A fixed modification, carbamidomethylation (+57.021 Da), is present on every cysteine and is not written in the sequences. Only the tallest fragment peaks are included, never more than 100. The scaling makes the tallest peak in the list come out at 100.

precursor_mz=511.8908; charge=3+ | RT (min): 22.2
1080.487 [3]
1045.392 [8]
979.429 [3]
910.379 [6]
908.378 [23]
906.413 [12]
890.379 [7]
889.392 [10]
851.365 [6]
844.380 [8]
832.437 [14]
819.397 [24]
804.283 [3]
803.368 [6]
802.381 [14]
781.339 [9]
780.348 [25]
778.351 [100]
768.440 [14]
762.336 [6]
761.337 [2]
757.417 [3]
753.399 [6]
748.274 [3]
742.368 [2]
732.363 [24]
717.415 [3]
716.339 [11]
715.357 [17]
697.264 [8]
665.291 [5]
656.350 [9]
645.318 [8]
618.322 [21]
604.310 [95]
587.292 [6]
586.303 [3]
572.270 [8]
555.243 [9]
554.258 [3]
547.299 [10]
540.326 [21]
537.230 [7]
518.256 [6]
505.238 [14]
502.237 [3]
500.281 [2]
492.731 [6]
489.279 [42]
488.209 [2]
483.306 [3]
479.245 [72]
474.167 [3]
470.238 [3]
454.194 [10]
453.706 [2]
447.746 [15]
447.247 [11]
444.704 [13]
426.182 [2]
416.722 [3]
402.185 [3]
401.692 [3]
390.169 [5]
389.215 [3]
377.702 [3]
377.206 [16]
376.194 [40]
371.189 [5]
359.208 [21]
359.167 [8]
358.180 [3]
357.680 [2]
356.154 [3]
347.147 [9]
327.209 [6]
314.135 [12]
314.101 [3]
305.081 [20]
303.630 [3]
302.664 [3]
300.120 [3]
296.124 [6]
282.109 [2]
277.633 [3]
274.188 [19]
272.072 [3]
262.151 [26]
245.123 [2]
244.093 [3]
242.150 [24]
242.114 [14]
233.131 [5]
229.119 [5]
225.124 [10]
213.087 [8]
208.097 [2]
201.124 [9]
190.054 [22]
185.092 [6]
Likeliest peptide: GPSPDTCSQDLNSR [0.99]
PTMs: only the fixed ones | Theoretical neutral mass: 1532.6525 Da | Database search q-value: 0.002 | Taxon: Homo sapiens | Peptide ends: one end was not made by the enzyme | Residues whose order the peaks leave open: G1-S3, P4-D5, S13-R14
Fragment assignments:
- b3, 242.114
- y2-NH3, 245.123
- y2, 262.151
- internal SPD-H2O, 282.109
- internal PDT-H2O, 296.124
- internal SPD, 300.120
- internal PDT, 314.135
- y6-H2O++, 357.680
- y3-H2O, 358.180
- y3-NH3, 359.167
- y3, 376.194
- y7-NH3++, 401.692
- b5, 454.194
- internal PDTC, 474.167
- y4, 489.279
- b6-H2O, 537.230
- b6, 555.243
- y5, 604.310
- b7-H2O, 697.264
- y6, 732.363
- y7, 819.397
- y8, 979.429
- b10, 1045.392

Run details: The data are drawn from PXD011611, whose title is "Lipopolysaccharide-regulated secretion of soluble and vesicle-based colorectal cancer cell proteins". Taxonomy: Homo sapiens. The proteins underwent trypsin digestion. MS/MS on Q Exactive, fragmentation by HCD.